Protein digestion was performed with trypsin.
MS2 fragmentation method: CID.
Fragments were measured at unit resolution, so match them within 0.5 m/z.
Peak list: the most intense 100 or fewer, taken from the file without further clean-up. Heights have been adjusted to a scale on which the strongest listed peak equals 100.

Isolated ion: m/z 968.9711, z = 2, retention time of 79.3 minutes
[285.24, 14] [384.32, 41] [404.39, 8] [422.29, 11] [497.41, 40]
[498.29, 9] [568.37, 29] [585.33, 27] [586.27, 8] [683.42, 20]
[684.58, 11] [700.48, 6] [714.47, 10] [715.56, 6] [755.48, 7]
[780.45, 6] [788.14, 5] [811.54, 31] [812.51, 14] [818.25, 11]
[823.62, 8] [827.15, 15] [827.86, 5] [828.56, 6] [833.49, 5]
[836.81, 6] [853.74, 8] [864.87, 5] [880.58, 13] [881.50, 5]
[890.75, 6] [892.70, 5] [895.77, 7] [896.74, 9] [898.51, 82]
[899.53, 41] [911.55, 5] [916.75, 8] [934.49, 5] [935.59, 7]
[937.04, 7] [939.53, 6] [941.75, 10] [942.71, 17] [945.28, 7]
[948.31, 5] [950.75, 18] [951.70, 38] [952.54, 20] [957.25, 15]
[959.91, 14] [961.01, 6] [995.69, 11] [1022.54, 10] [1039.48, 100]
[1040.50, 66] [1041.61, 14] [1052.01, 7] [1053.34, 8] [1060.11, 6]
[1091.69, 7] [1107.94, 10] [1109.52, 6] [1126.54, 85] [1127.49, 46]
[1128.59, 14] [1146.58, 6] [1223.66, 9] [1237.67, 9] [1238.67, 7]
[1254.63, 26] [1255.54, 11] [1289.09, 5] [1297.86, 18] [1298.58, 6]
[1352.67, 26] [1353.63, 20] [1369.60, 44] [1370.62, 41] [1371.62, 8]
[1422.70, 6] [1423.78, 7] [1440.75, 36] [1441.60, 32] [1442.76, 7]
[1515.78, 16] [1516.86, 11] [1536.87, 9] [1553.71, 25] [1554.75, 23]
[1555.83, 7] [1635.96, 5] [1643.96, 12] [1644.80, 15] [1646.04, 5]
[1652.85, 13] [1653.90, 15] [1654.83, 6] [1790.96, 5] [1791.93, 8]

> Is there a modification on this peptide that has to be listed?
Yep: carbamidomethylation on the N-terminus.

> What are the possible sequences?
[Carbamidomethyl]-VQVLADQSPNNEYQFK [0.90]

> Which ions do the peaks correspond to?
[(1039.48, "y8"), (1126.54, "y9"), (898.51, "b8"), (1040.50, "y8 13C"), (1127.49, "y9 13C"), (1369.60, "y11"), (1370.62, "y11 13C"), (899.53, "b8 13C"), (384.32, "b3"), (497.41, "b4"), (1440.75, "y12"), (1441.60, "y12 13C"), (811.54, "b7"), (568.37, "b5"), (585.33, "y4"), (1352.67, "b12"), (1254.63, "y10"), (1553.71, "y13"), (1554.75, "y13 13C"), (1353.63, "b12 13C"), (683.42, "b6"), (1515.78, "b13"), (1653.90, "y14 13C"), (827.15, "y14²⁺"), (812.51, "b7 13C"), (959.91, "p-H2O²⁺"), (285.24, "b2"), (1652.85, "y14"), (880.58, "b8-H2O"), (422.29, "y3"), (1516.86, "b13 13C"), (1255.54, "y10 13C"), (684.58, "b6 13C"), (995.69, "b9"), (1022.54, "y8-NH3"), (714.47, "y5"), (1223.66, "b11"), (498.29, "b4 13C"), (1237.67, "y10-NH3"), (586.27, "y4 13C"), (404.39, "y3-H2O"), (1238.67, "y10-NH3 13C"), (1091.69, "b10-H2O"), (1423.78, "y12-NH3"), (828.56, "y6"), (715.56, "y5 13C"), (1422.70, "y12-H2O"), (1790.96, "b15")]